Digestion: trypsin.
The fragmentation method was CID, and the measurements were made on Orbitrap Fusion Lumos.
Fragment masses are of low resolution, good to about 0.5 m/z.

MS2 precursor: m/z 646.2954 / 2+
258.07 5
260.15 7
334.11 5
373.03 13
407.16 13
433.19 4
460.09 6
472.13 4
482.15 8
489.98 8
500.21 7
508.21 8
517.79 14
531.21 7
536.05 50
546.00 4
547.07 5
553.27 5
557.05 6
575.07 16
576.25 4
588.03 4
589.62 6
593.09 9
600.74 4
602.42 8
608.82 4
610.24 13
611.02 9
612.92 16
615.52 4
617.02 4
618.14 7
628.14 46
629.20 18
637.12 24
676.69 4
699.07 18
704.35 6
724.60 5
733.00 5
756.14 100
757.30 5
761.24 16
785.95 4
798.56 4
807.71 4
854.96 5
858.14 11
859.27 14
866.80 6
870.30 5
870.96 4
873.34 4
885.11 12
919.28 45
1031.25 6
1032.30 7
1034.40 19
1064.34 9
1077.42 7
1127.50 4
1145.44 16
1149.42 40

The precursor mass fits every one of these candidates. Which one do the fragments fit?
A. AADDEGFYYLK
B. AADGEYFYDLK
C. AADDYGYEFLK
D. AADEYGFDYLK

Best fit: C

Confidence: confident, 99%
Fragment ions: [(260.15, "y2 +LK"), (407.16, "y3 +F"), (699.07, "y5 +YE"), (919.28, "y7 +YG"), (460.09, "y7++"), (1034.40, "y8 +D"), (517.79, "y8++"), (1149.42, "y9 +D"), (258.07, "b3 +AAD"), (373.03, "b4 +D"), (593.09, "b6 +YG"), (885.11, "b8 +YE"), (1032.30, "b9 +F"), (1145.44, "b10 +L"), (536.05, "b5 or y4"), (575.07, "b6-H2O or y9++"), (756.14, "y6 or b7"), (637.12, "parent-H2O++")]